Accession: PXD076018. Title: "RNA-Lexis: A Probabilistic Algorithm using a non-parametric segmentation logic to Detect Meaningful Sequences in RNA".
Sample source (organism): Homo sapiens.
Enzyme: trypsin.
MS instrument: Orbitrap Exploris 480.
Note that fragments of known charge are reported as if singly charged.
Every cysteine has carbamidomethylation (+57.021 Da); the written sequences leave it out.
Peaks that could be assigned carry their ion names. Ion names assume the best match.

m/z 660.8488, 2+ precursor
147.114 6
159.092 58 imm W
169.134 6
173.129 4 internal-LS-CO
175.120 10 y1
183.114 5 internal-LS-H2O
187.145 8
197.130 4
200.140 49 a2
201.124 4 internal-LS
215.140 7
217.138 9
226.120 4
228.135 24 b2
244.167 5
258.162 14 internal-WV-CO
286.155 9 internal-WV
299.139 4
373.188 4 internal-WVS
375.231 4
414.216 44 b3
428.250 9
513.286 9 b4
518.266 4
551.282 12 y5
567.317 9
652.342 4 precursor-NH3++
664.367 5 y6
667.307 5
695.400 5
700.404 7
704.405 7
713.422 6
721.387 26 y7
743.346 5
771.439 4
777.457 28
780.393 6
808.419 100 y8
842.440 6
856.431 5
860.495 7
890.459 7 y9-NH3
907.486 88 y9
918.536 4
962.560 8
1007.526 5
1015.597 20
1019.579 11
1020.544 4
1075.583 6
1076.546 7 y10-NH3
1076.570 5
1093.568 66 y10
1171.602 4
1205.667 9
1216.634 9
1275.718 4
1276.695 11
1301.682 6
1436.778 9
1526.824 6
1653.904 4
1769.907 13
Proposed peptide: NLWVSGLSSTTR [99%]
Precursor mass error: -0.2 ppm
Matched intensity: 64%
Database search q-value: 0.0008
Organism: Homo sapiens
Order not shown by the fragments: N1-L2, S8-T11